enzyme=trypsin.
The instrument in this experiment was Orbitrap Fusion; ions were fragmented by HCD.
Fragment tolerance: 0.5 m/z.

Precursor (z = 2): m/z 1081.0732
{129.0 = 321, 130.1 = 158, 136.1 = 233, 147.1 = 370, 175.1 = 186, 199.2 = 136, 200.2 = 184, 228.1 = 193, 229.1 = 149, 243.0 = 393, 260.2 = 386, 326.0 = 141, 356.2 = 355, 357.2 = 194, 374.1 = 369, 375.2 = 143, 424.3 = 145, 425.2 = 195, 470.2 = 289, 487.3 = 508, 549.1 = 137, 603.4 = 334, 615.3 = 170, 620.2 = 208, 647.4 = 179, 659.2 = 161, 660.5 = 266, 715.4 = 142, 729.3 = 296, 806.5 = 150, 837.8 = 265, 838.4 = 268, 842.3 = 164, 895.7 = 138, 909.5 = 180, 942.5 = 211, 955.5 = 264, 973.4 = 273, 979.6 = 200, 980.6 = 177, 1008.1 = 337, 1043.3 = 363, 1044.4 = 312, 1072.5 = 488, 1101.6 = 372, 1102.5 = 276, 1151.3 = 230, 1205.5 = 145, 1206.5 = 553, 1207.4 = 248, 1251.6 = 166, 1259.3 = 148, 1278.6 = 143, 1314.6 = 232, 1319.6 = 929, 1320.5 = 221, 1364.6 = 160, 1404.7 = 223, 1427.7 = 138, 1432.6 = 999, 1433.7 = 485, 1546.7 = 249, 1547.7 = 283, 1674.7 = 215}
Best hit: (-17.03)-QELANARYNYLINQLNIK
How sure: confident, 99%
Other contenders: none found
Molecular formula: C97H153N27O29
Monoisotopic mass: 2160.1328 Da
Bonds covered: 10 of 17
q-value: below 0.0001
Neutral mass: 2160.132 Da
Order not shown by the fragments: Q1-A4, N5-N9
Interpreted peaks: y(1) 147.1 | y(2) 260.2 | y(3) 374.1 | y(4) 487.3 | y(5) 615.3 | y(6) 729.3 | y(7) 842.3 | y(8) 955.5 | b(4) 425.2 | b(9) 1043.3 | b(10) 1206.5 | b(11) 1319.6 | b(11)²⁺ 660.5 | b(12) 1432.6 | b(13) 1546.7 | b(14) 1674.7 | b(17)²⁺ 1008.1 | y(1)-H2O 129.0 | y(3)-H2O 356.2 | y(4)-NH3 470.2 | a(3) 326.0 | a(12) 1404.7 | imm(Y) 136.1 | b(10) M+1 1207.4 | b(11) M+1 1320.5 | b(12) M+1 1433.7 | b(13) M+1 1547.7